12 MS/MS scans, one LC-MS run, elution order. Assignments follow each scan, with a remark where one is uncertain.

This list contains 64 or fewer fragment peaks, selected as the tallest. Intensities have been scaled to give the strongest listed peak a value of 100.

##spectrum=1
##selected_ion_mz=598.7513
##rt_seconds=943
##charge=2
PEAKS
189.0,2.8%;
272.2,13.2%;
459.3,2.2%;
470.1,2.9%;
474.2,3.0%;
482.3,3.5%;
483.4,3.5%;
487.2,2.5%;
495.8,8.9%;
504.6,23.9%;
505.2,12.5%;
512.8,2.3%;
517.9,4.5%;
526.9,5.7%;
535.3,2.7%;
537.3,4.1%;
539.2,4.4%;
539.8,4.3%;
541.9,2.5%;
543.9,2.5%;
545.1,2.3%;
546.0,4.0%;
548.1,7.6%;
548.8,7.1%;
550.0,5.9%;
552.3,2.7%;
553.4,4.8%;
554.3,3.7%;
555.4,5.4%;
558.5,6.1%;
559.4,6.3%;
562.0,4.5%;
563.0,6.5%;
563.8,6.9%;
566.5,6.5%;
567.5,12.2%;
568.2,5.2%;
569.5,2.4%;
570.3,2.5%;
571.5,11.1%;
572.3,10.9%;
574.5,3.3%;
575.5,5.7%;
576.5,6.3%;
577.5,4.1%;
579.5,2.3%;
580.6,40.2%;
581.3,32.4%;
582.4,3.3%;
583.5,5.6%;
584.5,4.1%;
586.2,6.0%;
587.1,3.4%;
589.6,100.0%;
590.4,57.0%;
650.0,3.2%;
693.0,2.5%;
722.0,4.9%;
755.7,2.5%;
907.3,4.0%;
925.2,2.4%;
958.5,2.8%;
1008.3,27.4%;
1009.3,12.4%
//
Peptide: no confident match
Measured neutral mass: 1195.488 Da

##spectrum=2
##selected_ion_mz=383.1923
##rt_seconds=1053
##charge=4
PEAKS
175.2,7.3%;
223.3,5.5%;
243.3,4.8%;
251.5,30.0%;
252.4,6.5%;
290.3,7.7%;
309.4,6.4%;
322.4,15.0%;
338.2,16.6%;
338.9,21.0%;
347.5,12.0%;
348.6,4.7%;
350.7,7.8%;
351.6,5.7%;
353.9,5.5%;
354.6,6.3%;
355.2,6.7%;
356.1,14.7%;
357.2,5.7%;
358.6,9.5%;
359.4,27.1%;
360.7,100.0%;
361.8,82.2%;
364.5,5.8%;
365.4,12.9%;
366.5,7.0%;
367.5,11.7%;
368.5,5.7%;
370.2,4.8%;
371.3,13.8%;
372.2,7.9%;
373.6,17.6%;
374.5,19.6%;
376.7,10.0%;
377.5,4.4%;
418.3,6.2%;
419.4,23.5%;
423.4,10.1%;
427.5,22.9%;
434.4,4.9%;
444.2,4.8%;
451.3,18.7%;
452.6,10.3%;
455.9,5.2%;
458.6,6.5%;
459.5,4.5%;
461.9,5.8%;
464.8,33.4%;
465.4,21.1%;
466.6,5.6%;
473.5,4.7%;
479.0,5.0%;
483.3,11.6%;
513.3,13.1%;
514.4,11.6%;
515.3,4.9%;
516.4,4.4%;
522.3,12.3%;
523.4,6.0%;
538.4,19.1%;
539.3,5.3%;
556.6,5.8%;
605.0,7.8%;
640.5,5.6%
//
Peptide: HLAEDRDQFKDR
Posterior probability: 85%
Other contenders: none found
Share of listed intensity explained: 26%; Measured neutral mass: 1528.740 Da
Peaks accounted for:
mz,ion
360.7,y8+++
419.4,b7++
538.4,a5+
451.3,b4+
322.4,b3+
347.5,y5++
290.3,y2+
175.2,y1+
418.3,y3+
223.3,a2+

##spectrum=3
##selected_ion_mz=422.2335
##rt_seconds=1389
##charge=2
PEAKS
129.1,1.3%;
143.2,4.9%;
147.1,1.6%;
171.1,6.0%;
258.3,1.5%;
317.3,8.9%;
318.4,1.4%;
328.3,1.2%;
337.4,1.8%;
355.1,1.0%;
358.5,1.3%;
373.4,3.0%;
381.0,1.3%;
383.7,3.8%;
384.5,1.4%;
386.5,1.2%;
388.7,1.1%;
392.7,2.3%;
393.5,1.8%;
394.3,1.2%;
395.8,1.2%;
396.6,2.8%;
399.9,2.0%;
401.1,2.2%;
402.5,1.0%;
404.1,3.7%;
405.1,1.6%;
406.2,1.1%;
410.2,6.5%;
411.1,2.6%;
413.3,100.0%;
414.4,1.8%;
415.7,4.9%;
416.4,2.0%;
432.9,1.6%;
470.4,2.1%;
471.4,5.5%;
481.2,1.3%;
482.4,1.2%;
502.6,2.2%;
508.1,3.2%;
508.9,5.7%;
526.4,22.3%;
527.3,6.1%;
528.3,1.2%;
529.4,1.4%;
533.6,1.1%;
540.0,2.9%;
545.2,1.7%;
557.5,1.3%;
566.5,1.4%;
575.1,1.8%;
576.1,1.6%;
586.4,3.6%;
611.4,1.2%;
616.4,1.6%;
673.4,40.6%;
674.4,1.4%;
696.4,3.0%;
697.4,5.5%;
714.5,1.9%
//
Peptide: GLSDPQVK
Posterior probability: 50%
Other contenders: GISLYYK (10%)
More than one sequence is compatible with the scan.
Measured neutral mass: 842.452 Da
Peaks accounted for, assuming the first:
mz,ion
413.3,precursor-H2O++
673.4,y6+
171.1,b2+
471.4,y4+
697.4,b7+
143.2,a2+
586.4,y5+
674.4,y6+ iso1

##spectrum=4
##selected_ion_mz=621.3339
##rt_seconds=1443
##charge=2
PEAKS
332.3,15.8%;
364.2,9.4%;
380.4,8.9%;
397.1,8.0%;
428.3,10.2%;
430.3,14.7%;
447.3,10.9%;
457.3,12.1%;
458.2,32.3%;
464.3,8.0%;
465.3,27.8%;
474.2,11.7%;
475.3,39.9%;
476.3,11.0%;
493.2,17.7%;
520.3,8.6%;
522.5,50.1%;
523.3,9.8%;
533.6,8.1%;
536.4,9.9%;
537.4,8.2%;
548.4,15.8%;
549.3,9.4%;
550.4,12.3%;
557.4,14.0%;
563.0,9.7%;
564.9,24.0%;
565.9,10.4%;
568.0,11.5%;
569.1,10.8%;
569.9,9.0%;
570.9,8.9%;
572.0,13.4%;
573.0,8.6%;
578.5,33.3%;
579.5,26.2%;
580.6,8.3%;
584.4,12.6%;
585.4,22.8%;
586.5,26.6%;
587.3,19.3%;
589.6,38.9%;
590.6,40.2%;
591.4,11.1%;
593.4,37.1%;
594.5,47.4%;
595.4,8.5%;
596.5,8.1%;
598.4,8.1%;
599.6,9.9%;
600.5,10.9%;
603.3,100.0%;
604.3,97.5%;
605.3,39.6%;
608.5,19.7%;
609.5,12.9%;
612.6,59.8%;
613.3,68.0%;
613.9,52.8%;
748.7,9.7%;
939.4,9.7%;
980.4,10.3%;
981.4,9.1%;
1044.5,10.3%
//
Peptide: no peptide assigned
Measured neutral mass: 1240.653 Da

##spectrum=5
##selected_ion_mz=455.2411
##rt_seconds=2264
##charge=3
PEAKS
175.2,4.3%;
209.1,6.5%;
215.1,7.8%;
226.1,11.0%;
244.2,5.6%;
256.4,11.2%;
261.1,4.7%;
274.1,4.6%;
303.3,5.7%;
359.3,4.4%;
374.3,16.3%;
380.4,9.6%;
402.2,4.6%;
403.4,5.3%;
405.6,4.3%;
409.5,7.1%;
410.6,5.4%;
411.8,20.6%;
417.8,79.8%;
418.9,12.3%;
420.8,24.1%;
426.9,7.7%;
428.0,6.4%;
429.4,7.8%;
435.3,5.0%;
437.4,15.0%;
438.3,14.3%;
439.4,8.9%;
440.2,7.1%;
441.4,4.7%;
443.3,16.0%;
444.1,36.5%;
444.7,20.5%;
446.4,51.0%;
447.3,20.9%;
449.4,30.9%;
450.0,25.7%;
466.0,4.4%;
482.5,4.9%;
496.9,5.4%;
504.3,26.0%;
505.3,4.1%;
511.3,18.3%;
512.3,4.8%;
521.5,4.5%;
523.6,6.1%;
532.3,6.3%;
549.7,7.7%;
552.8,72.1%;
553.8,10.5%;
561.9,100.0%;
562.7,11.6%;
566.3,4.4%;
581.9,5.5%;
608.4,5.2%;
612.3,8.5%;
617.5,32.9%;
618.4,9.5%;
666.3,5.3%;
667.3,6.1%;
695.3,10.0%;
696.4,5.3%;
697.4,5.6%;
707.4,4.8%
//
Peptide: no peptide assigned
Measured neutral mass: 1362.701 Da

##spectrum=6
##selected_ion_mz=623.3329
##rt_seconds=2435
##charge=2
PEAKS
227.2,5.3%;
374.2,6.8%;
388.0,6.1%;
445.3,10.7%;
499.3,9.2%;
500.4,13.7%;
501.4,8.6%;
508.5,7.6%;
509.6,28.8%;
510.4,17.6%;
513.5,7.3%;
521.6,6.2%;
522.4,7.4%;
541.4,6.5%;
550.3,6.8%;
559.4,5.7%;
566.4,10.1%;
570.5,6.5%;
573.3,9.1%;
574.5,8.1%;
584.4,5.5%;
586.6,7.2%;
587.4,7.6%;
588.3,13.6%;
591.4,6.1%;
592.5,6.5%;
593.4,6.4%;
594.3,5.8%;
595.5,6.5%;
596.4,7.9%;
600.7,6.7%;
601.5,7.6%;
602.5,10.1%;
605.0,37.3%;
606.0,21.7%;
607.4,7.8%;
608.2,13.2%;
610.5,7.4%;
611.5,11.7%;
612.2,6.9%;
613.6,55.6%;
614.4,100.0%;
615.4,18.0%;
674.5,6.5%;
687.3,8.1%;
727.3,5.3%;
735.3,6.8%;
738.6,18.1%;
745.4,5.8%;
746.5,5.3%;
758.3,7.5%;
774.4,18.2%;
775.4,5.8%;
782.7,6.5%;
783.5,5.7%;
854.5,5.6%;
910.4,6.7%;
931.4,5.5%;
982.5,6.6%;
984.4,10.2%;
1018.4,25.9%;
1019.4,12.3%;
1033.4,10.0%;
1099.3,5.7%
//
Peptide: no reliable match
Measured neutral mass: 1244.651 Da

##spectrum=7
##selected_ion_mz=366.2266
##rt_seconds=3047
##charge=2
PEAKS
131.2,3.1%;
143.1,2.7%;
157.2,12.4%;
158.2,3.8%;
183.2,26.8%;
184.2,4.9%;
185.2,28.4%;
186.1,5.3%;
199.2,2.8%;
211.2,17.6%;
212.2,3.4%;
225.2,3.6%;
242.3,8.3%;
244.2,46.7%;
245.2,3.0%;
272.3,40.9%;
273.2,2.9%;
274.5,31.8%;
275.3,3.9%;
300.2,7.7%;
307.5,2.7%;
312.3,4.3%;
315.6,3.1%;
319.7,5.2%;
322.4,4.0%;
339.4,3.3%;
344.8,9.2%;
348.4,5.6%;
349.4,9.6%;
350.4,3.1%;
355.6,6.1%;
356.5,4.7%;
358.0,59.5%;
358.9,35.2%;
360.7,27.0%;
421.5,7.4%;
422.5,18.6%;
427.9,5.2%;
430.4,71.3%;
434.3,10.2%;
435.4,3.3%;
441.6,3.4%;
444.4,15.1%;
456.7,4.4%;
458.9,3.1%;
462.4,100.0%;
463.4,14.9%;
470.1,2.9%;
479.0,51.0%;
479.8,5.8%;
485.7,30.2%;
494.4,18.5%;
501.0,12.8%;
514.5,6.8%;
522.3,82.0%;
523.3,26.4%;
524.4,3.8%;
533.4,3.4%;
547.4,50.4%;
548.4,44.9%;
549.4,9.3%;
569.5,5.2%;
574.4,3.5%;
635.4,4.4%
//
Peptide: no reliable match
Measured neutral mass: 730.439 Da

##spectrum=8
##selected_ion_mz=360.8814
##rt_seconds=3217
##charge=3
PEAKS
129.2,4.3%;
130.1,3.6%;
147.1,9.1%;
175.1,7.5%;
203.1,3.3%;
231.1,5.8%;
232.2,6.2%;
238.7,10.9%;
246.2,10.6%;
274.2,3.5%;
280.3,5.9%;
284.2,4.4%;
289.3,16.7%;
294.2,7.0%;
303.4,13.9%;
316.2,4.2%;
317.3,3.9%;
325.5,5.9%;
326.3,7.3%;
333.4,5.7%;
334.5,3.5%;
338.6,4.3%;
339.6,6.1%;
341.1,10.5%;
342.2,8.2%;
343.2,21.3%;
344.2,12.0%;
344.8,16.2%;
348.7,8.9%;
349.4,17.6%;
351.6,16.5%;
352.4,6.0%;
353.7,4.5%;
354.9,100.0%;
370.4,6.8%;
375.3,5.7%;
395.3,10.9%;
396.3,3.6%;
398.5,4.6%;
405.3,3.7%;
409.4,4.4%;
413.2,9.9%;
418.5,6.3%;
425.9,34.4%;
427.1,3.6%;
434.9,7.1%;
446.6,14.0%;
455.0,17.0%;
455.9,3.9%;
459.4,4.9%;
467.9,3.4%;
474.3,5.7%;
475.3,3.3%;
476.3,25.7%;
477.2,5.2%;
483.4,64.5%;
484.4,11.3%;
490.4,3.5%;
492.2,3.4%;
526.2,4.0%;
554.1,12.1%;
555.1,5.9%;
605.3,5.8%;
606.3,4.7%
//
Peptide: YKLSLTEVK
Posterior probability: 95%
Other contenders: none found
Share of listed intensity explained: 33%; Measured neutral mass: 1079.622 Da
Peaks accounted for:
mz,ion
354.9,precursor-H2O+++
476.3,y4+
344.8,b6-H2O++
303.4,b5++
238.7,y4++
395.3,y7++
246.2,y2+
147.1,y1+
605.3,b5+
375.3,y3+
477.2,y4+ iso1
405.3,b3+
492.2,b4+

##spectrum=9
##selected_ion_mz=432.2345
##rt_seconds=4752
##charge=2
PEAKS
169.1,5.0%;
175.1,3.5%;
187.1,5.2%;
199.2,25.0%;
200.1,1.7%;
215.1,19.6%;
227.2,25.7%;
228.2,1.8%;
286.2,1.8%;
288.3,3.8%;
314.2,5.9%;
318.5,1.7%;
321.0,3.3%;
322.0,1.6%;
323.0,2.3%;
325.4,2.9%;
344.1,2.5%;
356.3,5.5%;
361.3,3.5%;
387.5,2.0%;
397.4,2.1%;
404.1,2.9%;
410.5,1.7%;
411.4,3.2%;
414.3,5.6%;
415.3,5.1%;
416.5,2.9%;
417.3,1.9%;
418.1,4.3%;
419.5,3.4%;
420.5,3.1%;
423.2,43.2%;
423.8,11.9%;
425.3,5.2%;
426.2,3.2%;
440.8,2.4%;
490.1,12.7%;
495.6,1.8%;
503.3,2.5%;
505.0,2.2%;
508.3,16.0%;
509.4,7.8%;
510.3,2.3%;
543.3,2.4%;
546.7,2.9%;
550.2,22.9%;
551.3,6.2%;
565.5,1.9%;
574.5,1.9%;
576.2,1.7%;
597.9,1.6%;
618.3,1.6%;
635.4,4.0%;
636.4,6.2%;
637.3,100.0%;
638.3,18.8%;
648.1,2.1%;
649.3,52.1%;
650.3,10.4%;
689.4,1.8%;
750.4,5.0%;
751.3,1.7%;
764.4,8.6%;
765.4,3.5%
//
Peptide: VDVDFIR
Posterior probability: 55%
Other contenders: none found
Measured neutral mass: 862.454 Da
Peaks accounted for:
mz,ion
649.3,y5+
423.2,precursor-H2O++
550.2,y4+
215.1,b2+
650.3,y5+ iso1
764.4,y6+
551.3,y4+ iso1
314.2,b3+
187.1,a2+
288.3,y2+
765.4,y6+ iso1
175.1,y1+
576.2,b5+

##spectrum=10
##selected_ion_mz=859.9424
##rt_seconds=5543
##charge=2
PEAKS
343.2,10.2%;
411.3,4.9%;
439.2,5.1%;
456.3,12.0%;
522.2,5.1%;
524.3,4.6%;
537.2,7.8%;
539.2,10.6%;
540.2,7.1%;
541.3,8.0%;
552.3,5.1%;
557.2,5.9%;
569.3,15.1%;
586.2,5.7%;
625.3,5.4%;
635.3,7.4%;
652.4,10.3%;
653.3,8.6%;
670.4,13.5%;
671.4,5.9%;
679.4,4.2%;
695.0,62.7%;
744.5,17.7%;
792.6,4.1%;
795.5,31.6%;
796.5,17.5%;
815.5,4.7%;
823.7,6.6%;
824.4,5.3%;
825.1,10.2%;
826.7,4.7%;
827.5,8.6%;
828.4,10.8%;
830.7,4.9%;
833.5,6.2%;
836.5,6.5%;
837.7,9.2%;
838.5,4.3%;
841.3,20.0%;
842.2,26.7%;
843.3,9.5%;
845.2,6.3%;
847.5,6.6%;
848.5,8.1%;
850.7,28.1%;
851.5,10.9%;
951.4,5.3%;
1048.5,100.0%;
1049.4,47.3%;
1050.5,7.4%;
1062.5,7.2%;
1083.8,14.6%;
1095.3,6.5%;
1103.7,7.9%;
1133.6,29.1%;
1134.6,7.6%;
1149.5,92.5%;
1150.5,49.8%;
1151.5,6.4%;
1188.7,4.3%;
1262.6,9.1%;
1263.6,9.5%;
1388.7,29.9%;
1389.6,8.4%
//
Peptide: LNDLITPSPTEFQSR selected as M+1
Posterior probability: 90%
Other contenders: none found
Share of listed intensity explained: 46%; Measured neutral mass: 1717.870 Da (M+1 peak)
Peaks accounted for:
mz,ion
1048.5,y9+
1149.5,y10+
1150.5,y10+ iso1
1049.4,y9+ iso1
850.7,precursor-H2O++
569.3,b5+
670.4,b6+
456.3,b4+
652.4,b6-H2O+
343.2,b3+
1262.6,y11+
541.3,a5+
537.2,y4+
836.5,b8-H2O+
671.4,b6+ iso1
439.2,b4-NH3+
552.3,b5-NH3+
679.4,y12-H2O++

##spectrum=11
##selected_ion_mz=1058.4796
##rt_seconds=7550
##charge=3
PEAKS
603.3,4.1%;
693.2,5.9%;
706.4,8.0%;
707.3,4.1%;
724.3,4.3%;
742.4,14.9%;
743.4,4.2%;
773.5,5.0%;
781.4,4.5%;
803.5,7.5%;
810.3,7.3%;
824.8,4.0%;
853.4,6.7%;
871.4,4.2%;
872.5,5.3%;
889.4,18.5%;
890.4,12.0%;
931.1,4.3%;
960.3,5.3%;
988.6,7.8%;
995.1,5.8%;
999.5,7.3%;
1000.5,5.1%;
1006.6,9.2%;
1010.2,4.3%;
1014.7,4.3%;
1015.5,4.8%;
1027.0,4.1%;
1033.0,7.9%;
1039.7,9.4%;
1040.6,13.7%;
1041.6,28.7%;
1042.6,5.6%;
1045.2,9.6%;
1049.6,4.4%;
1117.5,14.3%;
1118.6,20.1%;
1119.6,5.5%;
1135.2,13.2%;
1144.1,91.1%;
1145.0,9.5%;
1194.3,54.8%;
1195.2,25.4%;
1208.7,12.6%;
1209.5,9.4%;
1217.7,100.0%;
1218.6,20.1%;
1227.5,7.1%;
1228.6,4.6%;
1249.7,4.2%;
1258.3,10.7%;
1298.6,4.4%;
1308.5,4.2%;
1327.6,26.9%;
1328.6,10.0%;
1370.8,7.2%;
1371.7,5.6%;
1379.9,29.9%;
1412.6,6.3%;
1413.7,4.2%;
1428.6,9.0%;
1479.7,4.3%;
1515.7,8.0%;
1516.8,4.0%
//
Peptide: no reliable match
Measured neutral mass: 3172.417 Da

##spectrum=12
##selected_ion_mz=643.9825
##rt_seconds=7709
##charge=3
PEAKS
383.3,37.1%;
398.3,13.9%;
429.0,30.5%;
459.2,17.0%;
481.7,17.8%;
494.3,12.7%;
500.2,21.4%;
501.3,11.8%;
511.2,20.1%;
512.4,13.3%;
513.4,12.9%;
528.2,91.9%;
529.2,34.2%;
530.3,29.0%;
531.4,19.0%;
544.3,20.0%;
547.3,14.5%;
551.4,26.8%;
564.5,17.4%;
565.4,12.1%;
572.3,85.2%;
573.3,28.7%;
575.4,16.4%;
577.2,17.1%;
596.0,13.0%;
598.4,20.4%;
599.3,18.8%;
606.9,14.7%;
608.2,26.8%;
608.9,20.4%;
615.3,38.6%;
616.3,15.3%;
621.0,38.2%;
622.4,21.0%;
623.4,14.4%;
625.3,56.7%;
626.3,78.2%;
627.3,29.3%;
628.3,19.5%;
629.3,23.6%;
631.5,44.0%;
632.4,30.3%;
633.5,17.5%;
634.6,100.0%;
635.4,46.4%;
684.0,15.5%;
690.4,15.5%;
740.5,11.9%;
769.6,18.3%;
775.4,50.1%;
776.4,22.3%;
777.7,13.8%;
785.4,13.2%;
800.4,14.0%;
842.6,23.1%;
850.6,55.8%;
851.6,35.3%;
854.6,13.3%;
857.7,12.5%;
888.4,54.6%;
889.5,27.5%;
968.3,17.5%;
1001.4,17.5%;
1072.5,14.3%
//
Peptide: unassigned
Measured neutral mass: 1928.926 Da

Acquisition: Derived from Magallana gigas. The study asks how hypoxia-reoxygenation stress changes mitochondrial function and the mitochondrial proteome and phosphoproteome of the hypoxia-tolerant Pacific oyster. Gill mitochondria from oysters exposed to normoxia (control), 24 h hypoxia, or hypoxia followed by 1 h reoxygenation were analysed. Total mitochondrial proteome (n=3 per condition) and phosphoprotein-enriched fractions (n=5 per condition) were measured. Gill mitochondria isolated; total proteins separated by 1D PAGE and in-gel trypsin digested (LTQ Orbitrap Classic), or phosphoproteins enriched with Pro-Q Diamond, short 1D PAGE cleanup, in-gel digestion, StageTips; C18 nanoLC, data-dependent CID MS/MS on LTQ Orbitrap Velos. Sample details: material: gill mitochondria; extract: phosphoprotein-enriched mitochondrial proteins. Proteolytic enzyme: trypsin. Precursor fragmentation: CID. Fragments were measured at unit resolution, so match them within 0.5 m/z.